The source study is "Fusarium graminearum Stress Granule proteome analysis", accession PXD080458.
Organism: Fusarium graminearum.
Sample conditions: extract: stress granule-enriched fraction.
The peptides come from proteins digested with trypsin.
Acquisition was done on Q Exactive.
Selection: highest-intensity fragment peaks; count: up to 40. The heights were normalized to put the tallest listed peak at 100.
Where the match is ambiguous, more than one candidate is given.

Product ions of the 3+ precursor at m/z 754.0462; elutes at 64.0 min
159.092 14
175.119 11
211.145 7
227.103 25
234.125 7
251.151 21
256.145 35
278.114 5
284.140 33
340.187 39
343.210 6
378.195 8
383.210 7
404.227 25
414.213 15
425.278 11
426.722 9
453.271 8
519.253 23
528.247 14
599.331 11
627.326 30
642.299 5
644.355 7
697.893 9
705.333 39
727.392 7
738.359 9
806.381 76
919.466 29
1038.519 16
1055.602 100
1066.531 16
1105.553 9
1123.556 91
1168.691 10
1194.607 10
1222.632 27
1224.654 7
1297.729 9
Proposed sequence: LHYNVQPWVGFLTWDQTR
Match confidence: confident, 99%
Runners-up: n/a
Modifications: none | Share of listed intensity explained: 68% | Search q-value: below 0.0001
Fragment ions: 159.092 = W immonium; 175.119 = y1; 251.151 = b2; 256.145 = PW-CO internal; 278.114 = YN internal; 284.140 = PW internal; 378.195 = b6++; 383.210 = PWV internal; 404.227 = y3; 414.213 = b3; 426.722 = b7++; 519.253 = y4; 599.331 = a5; 627.326 = b5; 705.333 = y5; 738.359 = b6-NH3; 806.381 = y6; 919.466 = y7; 1038.519 = b8; 1066.531 = y8; 1105.553 = y9-H2O; 1123.556 = y9; 1194.607 = b10; 1222.632 = y10
Likely co-fragmented peptide: IPEIPLQNLFPAR [z=2] - 211.145 = b2; 340.187 = b3; 343.210 = y3; 453.271 = b4; 1055.602 = y9; 1168.691 = y10; 1297.729 = y11